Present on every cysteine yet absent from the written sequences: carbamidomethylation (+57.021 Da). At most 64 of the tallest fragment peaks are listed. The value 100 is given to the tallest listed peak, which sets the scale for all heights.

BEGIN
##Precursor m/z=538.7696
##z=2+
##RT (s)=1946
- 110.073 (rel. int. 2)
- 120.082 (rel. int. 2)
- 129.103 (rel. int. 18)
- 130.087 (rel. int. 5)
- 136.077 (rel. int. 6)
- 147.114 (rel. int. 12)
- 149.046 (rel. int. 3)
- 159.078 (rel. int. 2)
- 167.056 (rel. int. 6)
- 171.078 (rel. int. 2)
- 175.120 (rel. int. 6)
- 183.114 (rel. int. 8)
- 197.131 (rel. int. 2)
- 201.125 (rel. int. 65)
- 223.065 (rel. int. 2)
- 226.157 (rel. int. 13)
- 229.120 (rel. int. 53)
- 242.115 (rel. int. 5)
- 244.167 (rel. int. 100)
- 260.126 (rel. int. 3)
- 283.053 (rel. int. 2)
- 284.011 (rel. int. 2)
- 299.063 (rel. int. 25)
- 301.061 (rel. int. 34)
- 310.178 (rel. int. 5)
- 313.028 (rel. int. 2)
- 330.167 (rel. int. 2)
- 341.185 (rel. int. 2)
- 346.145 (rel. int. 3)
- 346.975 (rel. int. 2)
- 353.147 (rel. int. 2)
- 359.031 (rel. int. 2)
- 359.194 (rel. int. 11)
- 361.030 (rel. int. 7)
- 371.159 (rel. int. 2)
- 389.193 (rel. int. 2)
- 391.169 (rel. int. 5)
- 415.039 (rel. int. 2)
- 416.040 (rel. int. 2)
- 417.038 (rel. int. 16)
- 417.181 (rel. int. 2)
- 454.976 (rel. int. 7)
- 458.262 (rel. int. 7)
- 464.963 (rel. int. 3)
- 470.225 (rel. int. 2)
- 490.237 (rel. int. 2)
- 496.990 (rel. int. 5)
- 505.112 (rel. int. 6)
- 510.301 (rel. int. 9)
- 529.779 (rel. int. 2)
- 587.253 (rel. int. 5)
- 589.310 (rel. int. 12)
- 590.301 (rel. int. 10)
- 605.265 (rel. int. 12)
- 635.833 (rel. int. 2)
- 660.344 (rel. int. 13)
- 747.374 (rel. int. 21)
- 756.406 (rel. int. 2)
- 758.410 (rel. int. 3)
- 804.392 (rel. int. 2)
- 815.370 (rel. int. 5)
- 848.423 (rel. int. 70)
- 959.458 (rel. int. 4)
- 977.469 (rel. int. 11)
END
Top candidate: VETSAMVDPK
Chance of being right: 99%
Close rivals: n/a
Theoretical neutral mass: 1075.5220 Da
Taxon: Homo sapiens
Precursor neutral mass: 1075.525 Da
Residues the ladder does not order: none
Ions assigned: 147.114 [y(1)] | 244.167 [y(2)] | 359.194 [y(3)] | 458.262 [y(4)] | 589.310 [y(5)] | 660.344 [y(6)] | 747.374 [y(7)] | 848.423 [y(8)] | 977.469 [y(9)] | 229.120 [b(2)] | 330.167 [b(3)] | 129.103 [y(1)-H2O] | 130.087 [y(1)-NH3] | 226.157 [y(2)-H2O] | 341.185 [y(3)-H2O] | 959.458 [y(9)-H2O] | 470.225 [b(5)-H2O] | 815.370 [b(8)-H2O] | 201.125 [a(2)] | 159.078 [SA internal] | 242.115 [TSA-H2O internal] | 260.126 [TSA internal] | 346.145 [MVD internal] | 391.169 [TSAM internal] | 417.181 [AMVD internal]

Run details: Sample from Homo sapiens. Protease for the digest: trypsin. Precursor fragmentation: HCD.